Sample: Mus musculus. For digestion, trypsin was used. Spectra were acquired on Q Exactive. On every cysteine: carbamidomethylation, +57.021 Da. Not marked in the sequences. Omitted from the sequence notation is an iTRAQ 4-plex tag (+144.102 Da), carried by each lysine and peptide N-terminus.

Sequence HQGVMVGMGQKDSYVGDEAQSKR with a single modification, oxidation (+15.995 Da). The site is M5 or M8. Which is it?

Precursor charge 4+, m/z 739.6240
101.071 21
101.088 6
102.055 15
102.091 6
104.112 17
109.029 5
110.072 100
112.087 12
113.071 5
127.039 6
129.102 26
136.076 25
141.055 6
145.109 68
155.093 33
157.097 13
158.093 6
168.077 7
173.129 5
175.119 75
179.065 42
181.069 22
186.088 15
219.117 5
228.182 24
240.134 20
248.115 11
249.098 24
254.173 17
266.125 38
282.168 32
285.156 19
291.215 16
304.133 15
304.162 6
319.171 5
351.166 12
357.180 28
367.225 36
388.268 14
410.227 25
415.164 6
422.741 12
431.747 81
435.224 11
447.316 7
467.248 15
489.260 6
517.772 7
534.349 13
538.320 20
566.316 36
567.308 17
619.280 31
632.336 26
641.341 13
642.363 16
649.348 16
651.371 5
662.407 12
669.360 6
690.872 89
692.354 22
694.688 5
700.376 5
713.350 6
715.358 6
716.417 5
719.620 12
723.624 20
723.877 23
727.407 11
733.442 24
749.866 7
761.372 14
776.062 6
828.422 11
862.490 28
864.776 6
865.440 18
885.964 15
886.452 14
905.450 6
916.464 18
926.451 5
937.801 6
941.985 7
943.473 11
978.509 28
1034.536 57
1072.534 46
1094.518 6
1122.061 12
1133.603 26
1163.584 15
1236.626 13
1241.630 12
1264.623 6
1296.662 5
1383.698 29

The site is M5, that is, HQGVM(+15.99)VGMGQKDSYVGDEAQSKR. M5 accounts for b5++ at 357.180, y17++ at 1072.534 and y18++ at 1122.061, which M8 cannot do.

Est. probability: 0.99
Assignments: 175.119 -> y1; 447.316 -> y2; 534.349 -> y3; 662.407 -> y4; 733.442 -> y5; 367.225 -> y5++; 862.490 -> y6; 431.747 -> y6++; 489.260 -> y7++; 1034.536 -> y8; 517.772 -> y8++; 1133.603 -> y9; 567.308 -> y9++; 1296.662 -> y10; 1383.698 -> y11; 692.354 -> y11++; 749.866 -> y12++; 885.964 -> y13++; 978.509 -> y15++; 1072.534 -> y17++; 715.358 -> y17+++; 1122.061 -> y18++; 282.168 -> b1; 410.227 -> b2; 467.248 -> b3; 566.316 -> b4; 713.350 -> b5; 357.180 -> b5++; 435.224 -> b7++; 158.093 -> y1-NH3; 716.417 -> y5-NH3; 422.741 -> y6-H2O++; 1264.623 -> y21-H2O++; 254.173 -> a1; 538.320 -> a4; 723.624 -> precursor-CH4SO++++; 129.102 -> int GV-CO; 157.097 -> int GV; 186.088 -> int QG; 285.156 -> int QGV; 304.133 -> int GVM(+15.99); 101.071 -> imm Q; 102.055 -> imm E; 110.072 -> imm H; 112.087 -> imm R-NH3; 136.076 -> imm Y; 145.109 -> tag ion; 723.877 -> precursor-CH4SO++++ iso1